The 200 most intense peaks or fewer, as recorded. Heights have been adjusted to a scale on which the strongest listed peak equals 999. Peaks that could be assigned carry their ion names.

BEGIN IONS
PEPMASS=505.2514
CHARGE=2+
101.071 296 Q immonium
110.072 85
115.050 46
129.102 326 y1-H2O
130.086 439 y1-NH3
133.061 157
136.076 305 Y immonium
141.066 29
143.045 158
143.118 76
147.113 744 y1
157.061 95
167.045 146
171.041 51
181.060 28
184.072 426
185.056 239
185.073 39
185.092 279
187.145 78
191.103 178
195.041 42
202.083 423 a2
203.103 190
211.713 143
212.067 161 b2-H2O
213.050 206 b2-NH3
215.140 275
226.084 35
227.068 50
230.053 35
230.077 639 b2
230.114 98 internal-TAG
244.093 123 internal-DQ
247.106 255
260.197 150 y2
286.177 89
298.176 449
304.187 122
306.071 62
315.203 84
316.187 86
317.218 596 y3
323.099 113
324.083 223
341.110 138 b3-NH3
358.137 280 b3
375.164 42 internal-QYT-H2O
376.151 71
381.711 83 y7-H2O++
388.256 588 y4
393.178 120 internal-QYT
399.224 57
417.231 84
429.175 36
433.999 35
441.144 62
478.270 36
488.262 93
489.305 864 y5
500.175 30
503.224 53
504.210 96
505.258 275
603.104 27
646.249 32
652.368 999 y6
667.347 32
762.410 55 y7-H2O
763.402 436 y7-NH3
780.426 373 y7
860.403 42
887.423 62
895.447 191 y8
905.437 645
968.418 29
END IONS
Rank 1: NDQYTAGIK
ID confidence: near certain
Next best: none
PTMs: none
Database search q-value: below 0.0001
Source protein: Uncharacterized UDP-glucosyltransferase YdhE (ydhE, O05496)
Species: Bacillus subtilis
Neutral mass: 1008.488 Da

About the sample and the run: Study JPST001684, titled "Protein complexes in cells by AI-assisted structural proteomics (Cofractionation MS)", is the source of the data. Source organism: Bacillus subtilis subsp. subtilis str. 168. Sample conditions: strain: 168. The sample was digested using trypsin. The peptides were measured on Q Exactive.